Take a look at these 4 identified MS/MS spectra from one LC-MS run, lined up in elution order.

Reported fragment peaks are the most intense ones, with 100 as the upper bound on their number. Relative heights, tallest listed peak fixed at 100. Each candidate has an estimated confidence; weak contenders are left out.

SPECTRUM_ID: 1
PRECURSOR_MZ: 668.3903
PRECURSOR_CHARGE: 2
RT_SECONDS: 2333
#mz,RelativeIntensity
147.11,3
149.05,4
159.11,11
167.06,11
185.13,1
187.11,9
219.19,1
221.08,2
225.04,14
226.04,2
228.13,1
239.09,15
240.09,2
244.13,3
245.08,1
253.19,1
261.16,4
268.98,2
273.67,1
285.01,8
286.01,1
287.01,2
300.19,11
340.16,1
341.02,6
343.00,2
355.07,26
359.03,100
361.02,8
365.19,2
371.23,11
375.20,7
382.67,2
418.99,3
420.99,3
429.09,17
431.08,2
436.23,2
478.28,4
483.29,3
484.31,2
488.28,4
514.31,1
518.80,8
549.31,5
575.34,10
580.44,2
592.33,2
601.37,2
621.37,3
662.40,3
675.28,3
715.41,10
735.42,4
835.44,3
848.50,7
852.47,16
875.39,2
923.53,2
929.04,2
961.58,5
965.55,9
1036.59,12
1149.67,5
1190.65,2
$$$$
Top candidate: SVIALHNLINNK - 0.99
Peak identities:
- 147.11: y1
- 261.16: y2
- 375.20: y3
- 488.28: y4
- 601.37: y5
- 715.41: y6
- 852.47: y7
- 965.55: y8
- 483.29: y8 2+
- 1036.59: y9
- 518.80: y9 2+
- 1149.67: y10
- 575.34: y10 2+
- 187.11: b2
- 300.19: b3
- 371.23: b4
- 484.31: b5
- 621.37: b6
- 735.42: b7
- 848.50: b8
- 961.58: b9
- 244.13: y2-NH3
- 835.44: y7-NH3
- 159.11: a2
- 365.19: int. LHN
- 436.23: int. ALHN
- 478.28: int. LHNL

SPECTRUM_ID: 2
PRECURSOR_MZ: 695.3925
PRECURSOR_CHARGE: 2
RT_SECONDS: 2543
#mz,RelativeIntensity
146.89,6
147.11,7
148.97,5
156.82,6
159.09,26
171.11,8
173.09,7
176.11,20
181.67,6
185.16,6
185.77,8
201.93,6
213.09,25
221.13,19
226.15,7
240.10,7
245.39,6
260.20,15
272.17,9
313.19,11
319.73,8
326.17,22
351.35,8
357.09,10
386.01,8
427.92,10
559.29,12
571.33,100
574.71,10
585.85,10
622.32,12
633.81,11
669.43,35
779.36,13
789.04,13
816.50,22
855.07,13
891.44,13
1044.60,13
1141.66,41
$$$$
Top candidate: FTPDIFPKPSKL - 0.90
Peak identities:
- 260.20: y2
- 669.43: y6
- 816.50: y7
- 1044.60: y9
- 1141.66: y10
- 571.33: y10 2+
- 221.13: a2
- 213.09: int. PD
- 226.15: int. PK
- 313.19: int. KPS
- 326.17: int. PDI

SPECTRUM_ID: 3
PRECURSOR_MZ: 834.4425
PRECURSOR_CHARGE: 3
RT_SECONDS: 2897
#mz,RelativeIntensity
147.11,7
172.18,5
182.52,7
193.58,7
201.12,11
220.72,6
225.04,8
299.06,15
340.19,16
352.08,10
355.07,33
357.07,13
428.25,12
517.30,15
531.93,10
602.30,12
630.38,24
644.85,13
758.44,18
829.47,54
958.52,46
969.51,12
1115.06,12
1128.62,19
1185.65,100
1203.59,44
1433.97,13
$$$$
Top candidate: VEKAPLESYADIGGLEAQIQEIK - 0.90
Peak identities:
- 147.11: y1
- 517.30: y4
- 630.38: y5
- 758.44: y6
- 829.47: y7
- 958.52: y8
- 1128.62: y10
- 1185.65: y11
- 428.25: b4
- 1203.59: b11
- 602.30: b11 2+
- 340.19: b3-NH3
- 201.12: a2

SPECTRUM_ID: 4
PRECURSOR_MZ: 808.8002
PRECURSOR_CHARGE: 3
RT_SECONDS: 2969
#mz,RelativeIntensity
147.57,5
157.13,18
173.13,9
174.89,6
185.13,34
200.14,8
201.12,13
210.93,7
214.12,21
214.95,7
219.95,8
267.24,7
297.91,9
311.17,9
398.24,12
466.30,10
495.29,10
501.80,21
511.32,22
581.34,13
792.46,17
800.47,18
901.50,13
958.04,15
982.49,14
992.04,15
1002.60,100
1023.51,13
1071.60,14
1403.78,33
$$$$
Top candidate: AIVNIISNPVNSTVPIAAEVFKK - 0.90
Peak identities:
- 792.46: y7
- 1002.60: y9
- 501.80: y9 2+
- 1403.78: y13
- 800.47: y15 2+
- 185.13: b2
- 398.24: b4
- 511.32: b5
- 157.13: a2
- 173.13: int. IS-CO
- 201.12: int. IS
- 214.12: int. VN
- 311.17: int. NPV

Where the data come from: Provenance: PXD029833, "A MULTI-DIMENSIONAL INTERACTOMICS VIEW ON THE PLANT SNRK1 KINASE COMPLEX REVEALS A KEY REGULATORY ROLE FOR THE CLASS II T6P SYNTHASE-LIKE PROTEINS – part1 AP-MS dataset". The specimen is from Arabidopsis thaliana. The enzyme used for digestion was trypsin.